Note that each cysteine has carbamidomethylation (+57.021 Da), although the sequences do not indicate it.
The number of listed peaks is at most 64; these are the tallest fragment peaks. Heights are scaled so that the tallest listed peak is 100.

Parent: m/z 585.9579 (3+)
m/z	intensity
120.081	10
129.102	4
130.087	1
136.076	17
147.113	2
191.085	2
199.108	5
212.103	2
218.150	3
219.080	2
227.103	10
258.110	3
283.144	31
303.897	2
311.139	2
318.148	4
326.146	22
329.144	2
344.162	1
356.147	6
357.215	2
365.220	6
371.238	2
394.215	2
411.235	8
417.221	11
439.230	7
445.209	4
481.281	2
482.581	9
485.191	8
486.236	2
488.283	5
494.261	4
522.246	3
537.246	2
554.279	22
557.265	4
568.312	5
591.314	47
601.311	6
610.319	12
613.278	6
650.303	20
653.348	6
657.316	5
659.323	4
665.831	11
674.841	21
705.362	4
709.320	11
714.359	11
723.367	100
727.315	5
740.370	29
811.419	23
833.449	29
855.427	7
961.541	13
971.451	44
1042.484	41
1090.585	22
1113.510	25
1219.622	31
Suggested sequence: FYPEEEKNKPEFAK - 0.99
Calculated monoisotopic mass: 1754.8516 Da
Share of listed intensity explained: 56%
Bonds covered: 11 of 13
Precursor neutral mass: 1754.852 Da
Fragment assignments:
y1	147.11
y2	218.15
y3	365.22
y4	494.26
y5	591.31
y7	833.45
y8	961.54
y8++	481.28
y9	1090.59
y10	1219.62
y10++	610.32
y11++	674.84
y12++	723.37
y12+++	482.58
b2	311.14
y1-H2O	129.10
y1-NH3	130.09
y10-H2O++	601.31
y11-H2O++	665.83
y12-H2O++	714.36
a2	283.14
int PE-CO	199.11
int PE	227.10
int PEE	356.15
int KNK	371.24
int PEFA	445.21
int PEEE	485.19
imm(F)	120.08
imm(Y)	136.08

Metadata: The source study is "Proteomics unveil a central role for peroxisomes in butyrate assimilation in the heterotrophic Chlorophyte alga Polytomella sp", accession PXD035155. This one is from Polytomella sp. SAG 198.80. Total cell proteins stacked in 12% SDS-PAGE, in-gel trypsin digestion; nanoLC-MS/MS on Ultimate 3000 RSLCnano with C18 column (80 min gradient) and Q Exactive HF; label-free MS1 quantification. Sample details: strain: SAG 198.80; material: cells; medium: HAP medium with acetate (1 gC/L); time: exponential growth phase. Peptides were generated by digestion with trypsin. Instrument for these spectra: Q Exactive HF.